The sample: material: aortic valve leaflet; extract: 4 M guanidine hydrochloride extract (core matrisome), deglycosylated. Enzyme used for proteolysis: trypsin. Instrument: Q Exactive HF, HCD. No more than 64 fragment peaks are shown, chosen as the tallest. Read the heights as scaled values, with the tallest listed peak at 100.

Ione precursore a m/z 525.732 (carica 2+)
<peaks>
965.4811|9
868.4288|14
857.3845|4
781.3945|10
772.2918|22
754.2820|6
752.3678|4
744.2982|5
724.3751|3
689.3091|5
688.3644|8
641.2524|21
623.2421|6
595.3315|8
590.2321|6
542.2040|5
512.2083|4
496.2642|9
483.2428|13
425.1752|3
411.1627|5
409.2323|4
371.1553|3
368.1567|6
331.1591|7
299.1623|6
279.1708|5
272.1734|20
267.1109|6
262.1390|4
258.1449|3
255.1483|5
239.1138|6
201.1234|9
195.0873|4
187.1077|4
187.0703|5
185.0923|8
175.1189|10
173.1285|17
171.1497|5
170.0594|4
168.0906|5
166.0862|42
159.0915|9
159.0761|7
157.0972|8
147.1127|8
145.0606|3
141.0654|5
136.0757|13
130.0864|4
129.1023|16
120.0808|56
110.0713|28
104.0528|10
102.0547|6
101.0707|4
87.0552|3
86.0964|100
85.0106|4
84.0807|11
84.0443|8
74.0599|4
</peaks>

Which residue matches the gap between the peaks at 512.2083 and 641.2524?
Difference 129.0441, in line with glutamate (E) (residue mass 129.0426).

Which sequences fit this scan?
{"TEHGSEMLF": "high, 99%"}

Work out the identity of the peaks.
74.0599 a1
84.0443 immonium E-H2O
86.0964 immonium L/I
102.0547 immonium E
104.0528 immonium M
110.0713 immonium H
120.0808 immonium F
145.0606 internal-GS
166.0862 y1
195.0873 internal-HG
239.1138 internal-EH-CO
267.1109 internal-EH
279.1708 y2
368.1567 b3
411.1627 internal-EHGS
425.1752 b4
512.2083 b5
623.2421 b6-H2O
641.2524 b6
744.2982 a7
754.2820 b7-H2O
772.2918 b7

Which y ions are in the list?
y1 and y2.